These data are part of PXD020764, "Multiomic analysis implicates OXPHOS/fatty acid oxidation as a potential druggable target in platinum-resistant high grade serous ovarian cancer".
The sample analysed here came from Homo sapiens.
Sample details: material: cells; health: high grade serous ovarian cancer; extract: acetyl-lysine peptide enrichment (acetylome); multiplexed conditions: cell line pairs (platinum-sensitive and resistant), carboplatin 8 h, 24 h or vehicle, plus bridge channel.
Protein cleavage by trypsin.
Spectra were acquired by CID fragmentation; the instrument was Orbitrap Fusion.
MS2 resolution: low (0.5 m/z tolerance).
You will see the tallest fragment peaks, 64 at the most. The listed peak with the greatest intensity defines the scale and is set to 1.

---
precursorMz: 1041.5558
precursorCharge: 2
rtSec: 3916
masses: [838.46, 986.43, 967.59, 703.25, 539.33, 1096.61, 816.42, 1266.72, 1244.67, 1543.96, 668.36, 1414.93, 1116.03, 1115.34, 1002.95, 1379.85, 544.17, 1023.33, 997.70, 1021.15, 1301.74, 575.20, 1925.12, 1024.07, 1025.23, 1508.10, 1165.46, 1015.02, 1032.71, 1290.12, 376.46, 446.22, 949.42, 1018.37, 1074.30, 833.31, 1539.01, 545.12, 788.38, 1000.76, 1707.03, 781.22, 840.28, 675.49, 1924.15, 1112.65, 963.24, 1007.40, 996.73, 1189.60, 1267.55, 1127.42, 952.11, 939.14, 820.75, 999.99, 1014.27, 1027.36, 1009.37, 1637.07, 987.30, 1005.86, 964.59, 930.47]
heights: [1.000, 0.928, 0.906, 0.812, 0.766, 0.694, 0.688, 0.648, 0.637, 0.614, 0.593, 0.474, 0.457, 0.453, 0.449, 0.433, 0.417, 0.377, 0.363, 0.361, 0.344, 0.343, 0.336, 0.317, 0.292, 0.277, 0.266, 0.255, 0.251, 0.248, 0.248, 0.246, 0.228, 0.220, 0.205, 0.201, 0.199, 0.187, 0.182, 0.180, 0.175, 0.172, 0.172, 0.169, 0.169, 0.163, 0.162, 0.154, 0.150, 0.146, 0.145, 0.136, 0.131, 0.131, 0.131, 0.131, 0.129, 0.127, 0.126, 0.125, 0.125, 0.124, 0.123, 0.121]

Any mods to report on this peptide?
Yes, the peptide is modified: a TMT 6/10/11-plex tag on the N-terminus, acetylation on K6 and a TMT 6/10/11-plex tag on K13.

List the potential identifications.
1) [TMT6plex]-SEEQLK[Acetyl]EEGIEYK[TMT6plex]	0.99

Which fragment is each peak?
838.46 is y5+, 986.43 is b6+, 967.59 is y6+, 703.25 is b4+, 539.33 is y2+, 1096.61 is y7+, 816.42 is b5+, 1266.72 is y8+, 1244.67 is b8+, 1543.96 is b11+, 668.36 is y3+, 1414.93 is b10+, 1379.85 is y9+, 1301.74 is b9+, 575.20 is b3+, 1508.10 is y10+, 1032.71 is precursor-H2O++, 376.46 is y1+, 446.22 is b2+, 788.38 is a5+, 1707.03 is b12+, 675.49 is a4+, 1267.55 is y8+ 13C, 1637.07 is y11+, 987.30 is b6+ 13C

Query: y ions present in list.
y1, y2, y3, y5, y6, y7, y8, y9, y10 and y11.

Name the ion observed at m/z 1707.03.
It is b12+ at m/z 1707.03: the first 12 residues (SEEQLKEEGIEY), charge 1+.

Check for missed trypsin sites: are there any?
The peptide contains none.

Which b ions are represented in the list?
b2, b3, b4, b5, b6, b8, b9, b10, b11 and b12.